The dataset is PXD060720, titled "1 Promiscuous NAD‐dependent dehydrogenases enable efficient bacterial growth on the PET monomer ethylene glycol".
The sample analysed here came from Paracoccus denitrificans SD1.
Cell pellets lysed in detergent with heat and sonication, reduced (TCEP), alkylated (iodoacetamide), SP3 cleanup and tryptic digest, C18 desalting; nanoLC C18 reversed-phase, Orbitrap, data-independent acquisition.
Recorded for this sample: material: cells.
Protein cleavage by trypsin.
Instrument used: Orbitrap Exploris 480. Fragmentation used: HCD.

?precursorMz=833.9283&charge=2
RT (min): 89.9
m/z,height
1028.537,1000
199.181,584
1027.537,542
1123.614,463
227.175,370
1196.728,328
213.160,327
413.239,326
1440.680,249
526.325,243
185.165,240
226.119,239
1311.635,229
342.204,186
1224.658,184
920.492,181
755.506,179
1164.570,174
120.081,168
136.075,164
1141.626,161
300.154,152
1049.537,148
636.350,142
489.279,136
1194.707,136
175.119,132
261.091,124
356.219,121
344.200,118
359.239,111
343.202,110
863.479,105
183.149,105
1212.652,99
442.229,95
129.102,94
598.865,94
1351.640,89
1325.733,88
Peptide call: LIEFDEGNLFSLNR (99%)
Elemental formula: C75H115N19O24 | Mass error: +3.5 ppm | Explained intensity: 31% | Bonds covered: 9 of 13 | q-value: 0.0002 | Species: Paracoccus denitrificans
Labelled peaks: immonium F at 120.08 | y1 at 175.12 | a2 at 199.18 | b2 at 227.18 | b3 at 356.22 | y4 at 489.28 | y5 at 636.35 | y7 at 863.48 | y8 at 920.49 | y9 at 1049.54 | y10 at 1164.57 | y11 at 1311.64 | y12 at 1440.68
Probably co-isolated: LIDLALPMTGPGQALR (2+), giving b3 at 342.20 | y3 at 359.24 | b5 at 526.33 | y10 at 1027.54